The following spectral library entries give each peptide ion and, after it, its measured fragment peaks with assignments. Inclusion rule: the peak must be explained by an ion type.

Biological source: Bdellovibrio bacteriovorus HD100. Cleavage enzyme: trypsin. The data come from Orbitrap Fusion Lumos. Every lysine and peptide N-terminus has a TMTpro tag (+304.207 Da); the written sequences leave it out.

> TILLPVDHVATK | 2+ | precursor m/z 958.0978
(406.262 21) (b(1))
(451.319 27) (y(1))
(491.352 11) (a(2))
(519.343 35) (b(2))
(548.282 11) (internal PVDHV)
(552.368 23) (y(2))
(585.841 10) (y(8)++)
(597.365 13) (b(8)++)
(623.402 51) (y(3))
(632.429 75) (b(3))
(722.472 16) (y(4))
(745.516 100) (b(4))
(859.534 24) (y(5))
(941.638 8) (b(6))
(949.094 12) (p-H2O++)
(1056.663 24) (b(7))
(1170.679 77) (y(8))
(1193.722 23) (b(8))
(1292.796 15) (b(9))
(1396.848 13) (y(10))
Confidence: 99%